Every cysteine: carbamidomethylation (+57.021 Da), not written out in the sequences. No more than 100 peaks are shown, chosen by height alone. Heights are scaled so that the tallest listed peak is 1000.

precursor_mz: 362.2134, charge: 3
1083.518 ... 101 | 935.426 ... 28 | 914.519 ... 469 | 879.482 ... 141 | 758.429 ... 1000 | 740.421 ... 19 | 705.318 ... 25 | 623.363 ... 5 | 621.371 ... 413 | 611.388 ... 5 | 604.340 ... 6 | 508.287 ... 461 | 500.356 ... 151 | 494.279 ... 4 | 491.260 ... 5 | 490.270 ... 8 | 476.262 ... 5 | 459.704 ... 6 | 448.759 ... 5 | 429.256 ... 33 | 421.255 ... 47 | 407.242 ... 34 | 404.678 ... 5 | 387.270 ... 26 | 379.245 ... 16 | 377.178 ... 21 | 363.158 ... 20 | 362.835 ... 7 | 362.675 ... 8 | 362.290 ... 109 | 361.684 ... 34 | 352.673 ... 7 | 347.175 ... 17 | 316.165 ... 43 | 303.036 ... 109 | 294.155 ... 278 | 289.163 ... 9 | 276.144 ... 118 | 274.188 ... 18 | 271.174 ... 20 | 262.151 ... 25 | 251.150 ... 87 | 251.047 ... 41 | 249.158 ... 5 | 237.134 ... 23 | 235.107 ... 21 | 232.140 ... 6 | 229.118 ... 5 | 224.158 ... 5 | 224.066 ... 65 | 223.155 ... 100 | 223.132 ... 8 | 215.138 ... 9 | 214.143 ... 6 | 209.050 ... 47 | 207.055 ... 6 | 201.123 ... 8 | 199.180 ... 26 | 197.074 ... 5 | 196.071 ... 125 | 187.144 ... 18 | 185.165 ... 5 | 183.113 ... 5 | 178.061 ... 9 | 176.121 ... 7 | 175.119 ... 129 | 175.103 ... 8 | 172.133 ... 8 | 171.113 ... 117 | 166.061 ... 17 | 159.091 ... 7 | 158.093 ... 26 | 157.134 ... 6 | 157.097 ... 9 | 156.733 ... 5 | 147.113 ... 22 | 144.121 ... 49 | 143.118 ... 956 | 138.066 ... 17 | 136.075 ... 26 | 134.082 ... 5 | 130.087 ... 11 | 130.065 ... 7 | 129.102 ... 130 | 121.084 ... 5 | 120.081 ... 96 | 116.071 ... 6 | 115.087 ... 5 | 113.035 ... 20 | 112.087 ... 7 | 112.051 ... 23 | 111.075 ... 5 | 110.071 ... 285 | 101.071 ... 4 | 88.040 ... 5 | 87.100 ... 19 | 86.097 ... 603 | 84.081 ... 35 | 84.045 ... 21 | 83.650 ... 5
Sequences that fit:
1) GLGVHISFVR (confidence 0.99)
Mods: none
Elemental formula: C50H81N15O12
Precursor error: -0.5 ppm
Matched intensity: 76%
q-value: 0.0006
Observed mass: 1083.618 Da
Ions assigned: y1 +R 175.119, y2 +V 274.188, y3 +F 421.255, y4 +S 508.287, y5 +I 621.371, y6 +H 758.429, y7(2+) +V 429.256, y8 +G 914.519, b2 +GL 171.113, y1-NH3 158.093, y4-NH3 491.260, y5-NH3 604.340, y6-H2O 740.421, y8-H2O(2+) 448.759, a2 143.118, int GV-CO 129.102, int GV 157.097, int IS-H2O 183.113, int IS 201.123, int HI-CO 223.155, int SF 235.107, int VH 237.134, int HI 251.150, int GVH 294.155, int LGVH 407.242, imm L/I 86.097, imm H 110.071, imm R-NH3 112.087, imm F 120.081, imm L/I M+1 87.100, imm H M+1 111.075, imm F M+1 121.084, a2 M+1 144.121, y1 M+1 176.121, int HI-CO M+1 224.158

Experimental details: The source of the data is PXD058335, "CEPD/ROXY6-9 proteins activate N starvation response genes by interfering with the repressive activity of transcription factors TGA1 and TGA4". The sample was taken from Arabidopsis thaliana. Recorded for this sample: strain: Col-0; material: root; treatment: biotin 150 µM, 1 h; extract: streptavidin pull-down of biotinylated proteins. Protease: trypsin. Measured on Q Exactive HF. Multiply charged fragments may be listed at their singly charged m/z, since the data were charge-deconvoluted.